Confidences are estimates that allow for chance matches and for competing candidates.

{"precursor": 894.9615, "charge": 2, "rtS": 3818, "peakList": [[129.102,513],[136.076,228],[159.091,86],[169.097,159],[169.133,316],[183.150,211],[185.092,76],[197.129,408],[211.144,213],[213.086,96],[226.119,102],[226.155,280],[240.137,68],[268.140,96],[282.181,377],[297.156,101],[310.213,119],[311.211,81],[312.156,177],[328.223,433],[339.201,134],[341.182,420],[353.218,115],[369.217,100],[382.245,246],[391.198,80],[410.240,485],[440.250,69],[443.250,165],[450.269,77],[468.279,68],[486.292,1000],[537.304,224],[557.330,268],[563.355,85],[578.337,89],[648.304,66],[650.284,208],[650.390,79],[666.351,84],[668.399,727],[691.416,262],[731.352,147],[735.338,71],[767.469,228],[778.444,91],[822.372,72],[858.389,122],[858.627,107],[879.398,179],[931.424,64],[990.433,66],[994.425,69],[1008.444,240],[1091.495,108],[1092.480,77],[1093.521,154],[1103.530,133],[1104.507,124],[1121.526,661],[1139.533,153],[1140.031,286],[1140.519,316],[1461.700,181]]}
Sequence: KFDAGESSWIPKDPVL
P(correct): 99%
Modifications: none; Calculated mass: 1787.9094 Da; Intensity explained: 33%; Bond coverage: 8 of 15; Order taken from the database: K1-D3, A4-E6, P11-K12, P14-L16
Peaks accounted for:
  328.223 y_3
  443.250 y_4
  668.399 y_6
  391.198 b_3
  648.304 b_6
  735.338 b_7
  822.372 b_8
  1008.444 b_9
  1121.526 b_10
  1461.700 b_13
  731.352 b_13²⁺
  310.213 y_3-H2O
  650.390 y_6-H2O
  990.433 b_9-H2O
  1104.507 b_10-NH3
  312.156 int. DPV
  341.182 int. PKD
  440.250 int. KDPV
  537.304 int. PKDPV
  159.091 Imm-W

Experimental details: organism=Hermetia illucens. Experimental condition: material: whole larvae; time: fifth-instar larvae, 24 h after challenge; treatment: untreated control; extract: 8 M urea lysate, ultrafiltration filtrate (peptides). The peptides were not produced by a protease digestion step. Data were collected with HCD fragmentation on Q Exactive HF-X.